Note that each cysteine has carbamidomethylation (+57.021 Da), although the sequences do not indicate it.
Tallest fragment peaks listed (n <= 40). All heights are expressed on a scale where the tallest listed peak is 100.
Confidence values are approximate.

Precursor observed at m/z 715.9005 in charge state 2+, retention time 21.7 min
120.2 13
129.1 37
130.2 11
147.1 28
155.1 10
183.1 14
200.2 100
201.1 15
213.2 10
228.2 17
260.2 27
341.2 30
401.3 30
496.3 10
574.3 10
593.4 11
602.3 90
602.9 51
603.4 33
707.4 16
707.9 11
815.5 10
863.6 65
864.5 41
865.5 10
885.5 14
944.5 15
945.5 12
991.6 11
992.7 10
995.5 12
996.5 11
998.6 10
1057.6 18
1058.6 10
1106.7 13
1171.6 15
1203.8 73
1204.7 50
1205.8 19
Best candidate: NLPDKPTYLEIK (prob. 99%)
Mods: none
Molecular formula: C66H107N15O20
Error: +3.3 ppm
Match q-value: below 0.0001
Order not fixed by the main ion series: N1-L2, P6-E10
Peak identities: a2 at 200.2, y10²⁺ at 602.3, y10 at 1203.8, y7 at 863.6, y10 iso1 at 1204.7, y7 iso1 at 864.5, y1-H2O at 129.1, y1 at 147.1, y2 at 260.2, b2 at 228.2, b10 at 1171.6, y9 at 1106.7, y10-H2O²⁺ at 593.4, y8 at 991.6, y8²⁺ at 496.3

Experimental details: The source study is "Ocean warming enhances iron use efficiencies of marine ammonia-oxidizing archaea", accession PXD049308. The sample analysed here came from Nitrosopumilus maritimus SCM1. Sample details: strain: SCM1; material: whole cells; medium: trace metal clean medium with 1 mM ammonia. enzyme=trypsin. Acquisition instrument: Orbitrap Fusion. The fragment scans are low resolution (about ±0.5 m/z).